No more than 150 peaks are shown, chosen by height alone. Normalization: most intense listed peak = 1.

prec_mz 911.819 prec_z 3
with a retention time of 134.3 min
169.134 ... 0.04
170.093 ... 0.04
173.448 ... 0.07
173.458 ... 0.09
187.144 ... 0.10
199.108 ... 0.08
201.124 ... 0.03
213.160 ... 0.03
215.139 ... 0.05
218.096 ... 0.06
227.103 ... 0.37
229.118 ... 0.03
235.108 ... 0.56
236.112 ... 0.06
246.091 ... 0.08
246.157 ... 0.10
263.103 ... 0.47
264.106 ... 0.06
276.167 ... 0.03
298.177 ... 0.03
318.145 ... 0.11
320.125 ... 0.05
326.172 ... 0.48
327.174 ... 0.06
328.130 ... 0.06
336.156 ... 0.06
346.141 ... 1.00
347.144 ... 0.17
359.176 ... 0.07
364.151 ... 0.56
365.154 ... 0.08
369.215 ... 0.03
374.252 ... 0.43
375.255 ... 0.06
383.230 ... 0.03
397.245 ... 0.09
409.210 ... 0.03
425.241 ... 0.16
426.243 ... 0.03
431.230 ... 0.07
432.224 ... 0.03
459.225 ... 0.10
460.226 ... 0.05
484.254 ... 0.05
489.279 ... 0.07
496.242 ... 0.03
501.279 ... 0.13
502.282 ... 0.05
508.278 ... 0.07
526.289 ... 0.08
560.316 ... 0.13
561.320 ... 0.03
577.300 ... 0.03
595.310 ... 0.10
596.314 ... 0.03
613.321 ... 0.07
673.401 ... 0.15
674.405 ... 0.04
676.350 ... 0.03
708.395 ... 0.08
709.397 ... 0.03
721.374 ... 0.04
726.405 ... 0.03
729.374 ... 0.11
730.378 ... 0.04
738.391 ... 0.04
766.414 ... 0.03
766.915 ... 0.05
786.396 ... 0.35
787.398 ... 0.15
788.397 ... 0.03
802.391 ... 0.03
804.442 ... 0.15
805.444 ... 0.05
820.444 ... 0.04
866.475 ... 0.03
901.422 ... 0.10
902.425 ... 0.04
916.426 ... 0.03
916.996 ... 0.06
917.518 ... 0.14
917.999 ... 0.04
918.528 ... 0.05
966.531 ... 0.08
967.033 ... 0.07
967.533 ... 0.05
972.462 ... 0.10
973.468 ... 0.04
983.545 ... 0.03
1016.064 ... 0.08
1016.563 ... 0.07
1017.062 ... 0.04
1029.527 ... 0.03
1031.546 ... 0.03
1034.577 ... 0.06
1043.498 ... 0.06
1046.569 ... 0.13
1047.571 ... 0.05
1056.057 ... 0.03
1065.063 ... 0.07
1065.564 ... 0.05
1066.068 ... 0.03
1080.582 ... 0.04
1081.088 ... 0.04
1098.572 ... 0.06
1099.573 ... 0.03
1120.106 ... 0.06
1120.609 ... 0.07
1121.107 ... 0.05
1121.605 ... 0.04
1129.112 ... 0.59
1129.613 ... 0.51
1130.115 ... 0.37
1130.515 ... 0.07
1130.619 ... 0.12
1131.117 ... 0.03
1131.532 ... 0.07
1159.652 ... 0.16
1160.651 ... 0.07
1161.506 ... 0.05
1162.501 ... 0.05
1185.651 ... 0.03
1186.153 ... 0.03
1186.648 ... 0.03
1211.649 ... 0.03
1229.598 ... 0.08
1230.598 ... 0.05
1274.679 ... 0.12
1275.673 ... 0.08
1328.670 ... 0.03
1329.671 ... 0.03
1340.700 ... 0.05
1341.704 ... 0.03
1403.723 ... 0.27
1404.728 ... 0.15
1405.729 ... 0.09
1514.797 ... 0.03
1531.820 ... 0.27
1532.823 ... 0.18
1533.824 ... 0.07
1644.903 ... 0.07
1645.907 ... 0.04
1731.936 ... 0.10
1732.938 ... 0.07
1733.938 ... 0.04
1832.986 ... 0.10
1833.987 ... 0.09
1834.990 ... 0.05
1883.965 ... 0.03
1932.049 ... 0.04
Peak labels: 187.144 -> internal TI-CO; 199.108 -> internal PE-CO; 201.124 -> internal VT; 215.139 -> internal TI; 227.103 -> internal PE; 229.118 -> internal EV; 235.108 -> a2; 236.112 -> a2 13C; 263.103 -> b2; 264.106 -> b2 13C; 326.172 -> internal PEV; 327.174 -> internal PEV 13C; 336.156 -> a3; 346.141 -> b3-H2O; 347.144 -> b3-H2O 13C; 364.151 -> b3; 365.154 -> b3 13C; 374.252 -> y3; 375.255 -> y3 13C; 425.241 -> internal PEVV; 426.243 -> internal PEVV 13C; 459.225 -> b4-H2O; 460.226 -> b4-H2O 13C; 489.279 -> y4; 526.289 -> internal PEVVT; 560.316 -> y5; 561.320 -> y5 13C; 613.321 -> internal PEVVTS; 673.401 -> y6; 674.405 -> y6 13C; 766.414 -> y13++; 766.915 -> y13++ 13C; 804.442 -> y7; 805.444 -> y7 13C; 866.475 -> y15++; 916.996 -> y16++; 917.518 -> y8; 918.528 -> y8 13C; 966.531 -> y17++; 967.033 -> y17++ 13C; 967.533 -> y17++ 13C2; 1016.064 -> y18++; 1016.563 -> y18++ 13C; 1017.062 -> y18++ 13C2; 1046.569 -> y9; 1047.571 -> y9 13C; 1080.582 -> y19++; 1081.088 -> y19++ 13C; 1120.106 -> y20-H2O++; 1120.609 -> y20-H2O++ 13C; 1121.107 -> y20-H2O++ 13C2; 1121.605 -> y20-H2O++ 13C3; 1129.112 -> y20++; 1129.613 -> y20++ 13C; 1130.115 -> y20++ 13C2; 1130.619 -> y20++ 13C3; 1159.652 -> y10; 1160.651 -> y10 13C; 1185.651 -> y21++; 1186.153 -> y21++ 13C; 1186.648 -> y21++ 13C2; 1274.679 -> y11; 1275.673 -> y11 13C; 1403.723 -> y12; 1404.728 -> y12 13C; 1405.729 -> y12 13C2; 1514.797 -> y13-NH3; 1531.820 -> y13; 1532.823 -> y13 13C; 1533.824 -> y13 13C2; 1644.903 -> y14; 1645.907 -> y14 13C; 1731.936 -> y15; 1732.938 -> y15 13C; 1733.938 -> y15 13C2; 1832.986 -> y16; 1833.987 -> y16 13C; 1834.990 -> y16 13C2; 1932.049 -> y17
Proposed sequence: DFTIPEVVTSIKEDIELMLADARK
Match confidence: secure, 99%
Mods: none
Bond coverage: 20 of 23
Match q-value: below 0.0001
Source protein: Ferritin-like protein (HMPREF0397_0956, D5RCM1)
Position in protein: 85-108
Neutral mass: 2732.435 Da
Order not fixed by the main ion series: D1-F2, A22-K24

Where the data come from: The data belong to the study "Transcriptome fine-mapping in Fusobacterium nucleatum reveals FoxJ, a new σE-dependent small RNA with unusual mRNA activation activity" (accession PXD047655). Biological source: Fusobacterium nucleatum subsp. nucleatum ATCC 23726. Conditions of this sample: strain: ATCC 23726; material: cells; genome: NZ_CP028109.1. The enzyme used for digestion was trypsin. How were the spectra acquired? On Orbitrap Fusion, using HCD.